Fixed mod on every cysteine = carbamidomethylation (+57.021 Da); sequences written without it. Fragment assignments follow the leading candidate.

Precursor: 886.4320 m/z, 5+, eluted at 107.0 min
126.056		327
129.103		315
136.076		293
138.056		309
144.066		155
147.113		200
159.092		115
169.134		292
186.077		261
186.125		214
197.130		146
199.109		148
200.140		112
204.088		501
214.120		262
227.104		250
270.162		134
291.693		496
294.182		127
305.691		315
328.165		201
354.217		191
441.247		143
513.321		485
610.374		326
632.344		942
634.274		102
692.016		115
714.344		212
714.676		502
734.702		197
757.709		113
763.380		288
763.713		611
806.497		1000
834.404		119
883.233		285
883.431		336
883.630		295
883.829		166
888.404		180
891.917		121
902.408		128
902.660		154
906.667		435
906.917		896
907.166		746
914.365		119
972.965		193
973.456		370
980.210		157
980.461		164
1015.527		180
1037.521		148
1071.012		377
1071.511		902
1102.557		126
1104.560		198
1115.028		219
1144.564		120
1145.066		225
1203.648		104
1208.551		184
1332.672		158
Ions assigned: {"y(1) +K": 147.113, "y(5)": 632.344, "y(9)": 1015.527, "y(10) +S": 1102.557, "y(19)^2": 1071.012, "y(19)^3": 714.344, "b(4)": 513.321, "b(5) +P": 610.374, "b(5)^2": 305.691, "b(6)^2 +P": 354.217, "b(7) +V": 806.497, "b(20)^2": 1144.564, "b(20)^3": 763.380, "y(1)-18": 129.103, "internal-PPV": 294.182, "Y immonium": 136.076, "W immonium": 159.092, "y(19)^3 iso1": 714.676, "b(20)^3 iso1": 763.713, "y(19)^2 iso1": 1071.511, "b(20)^2 iso1": 1145.066}
Peptide candidates:
1) KVVWPPVPETN[Deamidated]GYHNPQQQSPVYDNNAQHSPSAQPPYQK (0.30)
2) KVVWPPVPETNGYHNPQQQSPVYDN[Deamidated]NAQHSPSAQPPYQK (0.20)
3) KVVWPPVPETNGYHNPQQQSPVYDNN[Deamidated]AQHSPSAQPPYQK (0.20)
4) KVVWPPVPETNGYHNPQQQSPVYDNNAQ[Deamidated]HSPSAQPPYQK (0.05)
Observed mass: 4427.124 Da

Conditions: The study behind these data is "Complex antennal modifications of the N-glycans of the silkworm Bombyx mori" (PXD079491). The biological source of the sample is Bombyx mori. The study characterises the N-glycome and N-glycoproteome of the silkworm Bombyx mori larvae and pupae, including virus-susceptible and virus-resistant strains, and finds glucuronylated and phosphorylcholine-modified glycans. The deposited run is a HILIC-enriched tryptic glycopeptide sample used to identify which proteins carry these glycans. The sample: extract: HILIC glycopeptide enrichment, trypsin in-solution digest. The peptides result from digestion with trypsin. The spectra come from Q Exactive HF, and fragmentation was by HCD.